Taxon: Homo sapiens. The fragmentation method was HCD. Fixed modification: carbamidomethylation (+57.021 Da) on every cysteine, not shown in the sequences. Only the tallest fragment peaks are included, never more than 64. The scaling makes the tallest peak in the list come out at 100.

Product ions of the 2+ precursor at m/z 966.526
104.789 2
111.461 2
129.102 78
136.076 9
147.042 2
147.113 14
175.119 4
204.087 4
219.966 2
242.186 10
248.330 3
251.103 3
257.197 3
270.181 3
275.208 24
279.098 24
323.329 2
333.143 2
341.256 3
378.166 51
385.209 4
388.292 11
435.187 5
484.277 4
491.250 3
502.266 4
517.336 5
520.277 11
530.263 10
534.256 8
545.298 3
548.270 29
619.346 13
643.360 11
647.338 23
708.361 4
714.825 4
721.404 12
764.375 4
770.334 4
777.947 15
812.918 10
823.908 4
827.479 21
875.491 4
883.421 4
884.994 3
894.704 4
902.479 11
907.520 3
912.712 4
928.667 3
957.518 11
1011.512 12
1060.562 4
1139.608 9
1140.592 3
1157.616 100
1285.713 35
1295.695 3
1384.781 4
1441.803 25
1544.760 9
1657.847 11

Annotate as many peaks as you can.
* 129.102 = y1-H2O
* 136.076 = Imm-Y
* 147.113 = y1
* 242.186 = internal LK
* 251.103 = a2
* 257.197 = y2-H2O
* 270.181 = internal VLG
* 275.208 = y2
* 279.098 = b2
* 378.166 = b3
* 385.209 = internal DVLG
* 388.292 = y3
* 491.250 = b4
* 517.336 = y4
* 520.277 = b10-H2O 2+
* 530.263 = b5-H2O
* 548.270 = b5
* 619.346 = a6
* 643.360 = y11 2+
* 647.338 = b6
* 708.361 = b13 2+
* 721.404 = y13 2+
* 764.375 = b14-NH3 2+
* 777.947 = y14 2+
* 827.479 = y15 2+
* 875.491 = y7
* 884.994 = y16 2+
* 957.518 = precursor-H2O 2+
* 1060.562 = y9
* 1139.608 = y10-H2O
* 1157.616 = y10
* 1285.713 = y11
* 1384.781 = y12
* 1441.803 = y13
* 1544.760 = b14
* 1657.847 = b15

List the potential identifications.
YDVLGVKPNATQEELKK, probability 0.99